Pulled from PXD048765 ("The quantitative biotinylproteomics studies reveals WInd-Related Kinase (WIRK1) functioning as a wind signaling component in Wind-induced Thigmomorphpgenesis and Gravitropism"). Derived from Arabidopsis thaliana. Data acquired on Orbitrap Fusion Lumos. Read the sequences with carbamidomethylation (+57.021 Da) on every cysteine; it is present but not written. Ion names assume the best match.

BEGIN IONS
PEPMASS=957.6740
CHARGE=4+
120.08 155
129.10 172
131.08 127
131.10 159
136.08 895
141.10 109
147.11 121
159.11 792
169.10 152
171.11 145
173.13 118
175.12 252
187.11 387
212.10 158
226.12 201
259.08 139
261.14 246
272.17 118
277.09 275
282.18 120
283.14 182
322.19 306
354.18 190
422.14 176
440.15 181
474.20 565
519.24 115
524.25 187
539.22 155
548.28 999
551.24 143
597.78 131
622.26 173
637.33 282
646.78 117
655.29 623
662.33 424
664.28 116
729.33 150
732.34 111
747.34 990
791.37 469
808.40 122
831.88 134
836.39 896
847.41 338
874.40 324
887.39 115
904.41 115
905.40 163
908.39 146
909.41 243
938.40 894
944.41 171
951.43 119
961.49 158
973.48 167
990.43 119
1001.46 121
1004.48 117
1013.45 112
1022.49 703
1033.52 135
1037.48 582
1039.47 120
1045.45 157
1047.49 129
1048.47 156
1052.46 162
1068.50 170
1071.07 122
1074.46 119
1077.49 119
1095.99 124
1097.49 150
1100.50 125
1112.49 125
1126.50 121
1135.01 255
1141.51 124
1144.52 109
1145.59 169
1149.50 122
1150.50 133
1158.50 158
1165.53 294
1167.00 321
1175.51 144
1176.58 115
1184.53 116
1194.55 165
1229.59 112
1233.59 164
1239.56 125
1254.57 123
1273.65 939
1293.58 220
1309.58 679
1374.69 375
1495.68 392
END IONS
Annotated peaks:
ion	m/z
imm. F	120.08
imm. Y	136.08
a2	159.11
b2-H2O	169.10
internal-GL	171.11
y1	175.12
b2	187.11
internal-PN	212.10
y3^2	226.12
internal-M[Oxidation]E-H2O	259.08
internal-M[Oxidation]E	277.09
y2	322.19
internal-PQQ	354.18
internal-PNFD	474.20
y8^2	519.24
y4	548.28
y5	662.33
internal-PQQYM[Oxidation]	664.28
y6	791.37
y7-CH4SO	874.40
b10	909.41
y7	938.40
y8-CH4SO	973.48
y15^2	990.43
b11-H2O	1004.48
b11	1022.49
y8	1037.48
y16-H2O^2	1045.45
b21-H2O^2	1135.01
y18-NH3^2	1158.50
y9	1165.53
y18^2	1167.00
y10-CH4SO	1229.59
b13	1233.59
y10	1293.58
b15	1495.68
What it could be: {"SVPTGSHEGGLPNFDPQQYM[Oxidation]QTM[Oxidation]QQVM[Oxidation]ENPEFR": 0.99}
Modified residues: oxidation on M20, oxidation on M23 and oxidation on M27
Chemical formula: C162H243N45O57S3
Calculated monoisotopic mass: 3826.6662 Da
Precursor error: +0.2 ppm
Intensity explained: 48%
Bonds covered: 16 of 32
Species: Arabidopsis thaliana
Precursor neutral mass: 3826.667 Da